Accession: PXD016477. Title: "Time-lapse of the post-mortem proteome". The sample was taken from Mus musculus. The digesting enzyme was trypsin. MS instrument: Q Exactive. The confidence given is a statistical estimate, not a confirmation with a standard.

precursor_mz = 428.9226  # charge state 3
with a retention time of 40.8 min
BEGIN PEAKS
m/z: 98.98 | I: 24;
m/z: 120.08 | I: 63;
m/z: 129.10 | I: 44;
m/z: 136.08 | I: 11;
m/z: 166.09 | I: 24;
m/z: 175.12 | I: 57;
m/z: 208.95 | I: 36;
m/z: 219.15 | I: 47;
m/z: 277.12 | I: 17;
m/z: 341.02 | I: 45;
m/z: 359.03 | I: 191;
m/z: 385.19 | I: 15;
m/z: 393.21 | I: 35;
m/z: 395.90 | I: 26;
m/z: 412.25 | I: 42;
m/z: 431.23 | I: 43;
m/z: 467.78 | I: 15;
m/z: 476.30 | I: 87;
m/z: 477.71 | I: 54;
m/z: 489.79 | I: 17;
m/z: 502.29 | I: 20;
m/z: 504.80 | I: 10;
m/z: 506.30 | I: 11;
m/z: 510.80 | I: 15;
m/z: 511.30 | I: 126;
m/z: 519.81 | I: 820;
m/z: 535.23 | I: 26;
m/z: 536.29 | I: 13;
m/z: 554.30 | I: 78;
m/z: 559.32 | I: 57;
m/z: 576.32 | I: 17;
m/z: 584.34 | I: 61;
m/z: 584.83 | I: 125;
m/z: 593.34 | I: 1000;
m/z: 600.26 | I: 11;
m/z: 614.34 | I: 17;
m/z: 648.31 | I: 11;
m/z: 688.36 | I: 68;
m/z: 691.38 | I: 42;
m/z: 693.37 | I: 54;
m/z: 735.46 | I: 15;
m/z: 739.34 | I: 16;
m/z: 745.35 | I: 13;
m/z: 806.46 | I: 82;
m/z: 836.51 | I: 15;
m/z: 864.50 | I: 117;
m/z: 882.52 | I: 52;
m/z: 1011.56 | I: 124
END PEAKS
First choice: VFSKLRHLER
Confidence: very strong, 99%
Mods: none
Calculated monoisotopic mass: 1283.7462 Da
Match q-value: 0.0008
From protein: Fibromodulin (Fmod, P50608)
Residues: 150-159
Organism: Mus musculus
Order not shown by the fragments: L5-R6, H7-E9
Fragment assignments: 593.34 (y9(2+)), 519.81 (y8(2+)), 511.30 (y8-NH3(2+)), 584.83 (y9-NH3(2+)), 476.30 (y7(2+)), 806.46 (y6-NH3), 554.30 (y4), 120.08 (imm(F)), 584.34 (y9-H2O(2+)), 175.12 (y1), 693.37 (y5-NH3), 219.15 (a2), 412.25 (y6(2+)), 395.90 (y9(3+)), 467.78 (y7-NH3(2+)), 510.80 (y8-H2O(2+)), 536.29 (y4-H2O)